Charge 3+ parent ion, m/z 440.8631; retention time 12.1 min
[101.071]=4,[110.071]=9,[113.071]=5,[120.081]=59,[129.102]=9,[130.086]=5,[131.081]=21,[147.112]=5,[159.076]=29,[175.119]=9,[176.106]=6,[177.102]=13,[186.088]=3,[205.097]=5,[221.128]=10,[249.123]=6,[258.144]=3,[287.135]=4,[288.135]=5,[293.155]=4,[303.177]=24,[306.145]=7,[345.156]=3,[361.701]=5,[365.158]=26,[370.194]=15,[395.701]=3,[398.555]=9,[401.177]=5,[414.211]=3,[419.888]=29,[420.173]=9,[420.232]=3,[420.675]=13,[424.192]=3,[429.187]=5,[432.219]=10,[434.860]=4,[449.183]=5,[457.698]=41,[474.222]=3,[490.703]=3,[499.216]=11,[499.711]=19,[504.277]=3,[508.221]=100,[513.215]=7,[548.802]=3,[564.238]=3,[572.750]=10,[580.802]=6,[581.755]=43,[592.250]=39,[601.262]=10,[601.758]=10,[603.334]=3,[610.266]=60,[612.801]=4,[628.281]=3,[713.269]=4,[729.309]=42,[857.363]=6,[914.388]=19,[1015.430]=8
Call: TGFTGQHC[+57.0215]EQR (0.99)
Intensity explained: 69%
Precursor neutral mass: 1319.567 Da
Explained peaks:
[101.071]=4 <Imm-Q>,[110.071]=9 <Imm-H>,[113.071]=5 <?>,[120.081]=59 <Imm-F>,[129.102]=9 <?>,[130.086]=5 <?>,[131.081]=21 <a2>,[147.112]=5 <?>,[159.076]=29 <b2>,[175.119]=9 <y1>,[176.106]=6 <?>,[177.102]=13 <int(GF-CO)>,[186.088]=3 <int(GQ)>,[205.097]=5 <int(GF)>,[221.128]=10 <int(FT-CO)>,[249.123]=6 <int(FT)>,[258.144]=3 <?>,[287.135]=4 <int(TGQ)>,[288.135]=5 <b3-H2O>,[293.155]=4 <?>,[303.177]=24 <y2>,[306.145]=7 <b3>,[345.156]=3 <?>,[361.701]=5 <?>,[365.158]=26 <?>,[370.194]=15 <?>,[395.701]=3 <?>,[398.555]=9 <?>,[401.177]=5 <?>,[414.211]=3 <y3-H2O>,[419.888]=29 <?>,[420.173]=9 <?>,[420.232]=3 <?>,[420.675]=13 <y6-NH3²⁺>,[424.192]=3 <int(TGQH)>,[429.187]=5 <y6²⁺>,[432.219]=10 <y3>,[434.860]=4 <parent-H2O³⁺>,[449.183]=5 <y7-NH3²⁺>,[457.698]=41 <y7²⁺>,[474.222]=3 <?>,[490.703]=3 <?>,[499.216]=11 <y8-H2O²⁺>,[499.711]=19 <y8-NH3²⁺>,[504.277]=3 <?>,[508.221]=100 <y8²⁺>,[513.215]=7 <?>,[548.802]=3 <?>,[564.238]=3 <?>,[572.750]=10 <y9-H2O²⁺>,[580.802]=6 <?>,[581.755]=43 <y9²⁺>,[592.250]=39 <?>,[601.262]=10 <y10-H2O²⁺>,[601.758]=10 <y10-NH3²⁺>,[603.334]=3 <?>,[610.266]=60 <y10²⁺>,[612.801]=4 <?>,[628.281]=3 <?>,[713.269]=4 <?>,[729.309]=42 <?>,[857.363]=6 <y6>,[914.388]=19 <y7>,[1015.430]=8 <y8>

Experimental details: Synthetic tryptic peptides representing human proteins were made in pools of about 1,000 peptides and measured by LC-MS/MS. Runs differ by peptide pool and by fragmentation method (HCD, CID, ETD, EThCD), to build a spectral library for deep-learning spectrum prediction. Sample details: run type: standard; material: synthetic tryptic peptide pool. Fragmentation by HCD; spectra measured on Orbitrap Fusion ETD. No biological sample was used; the peptides were synthesised.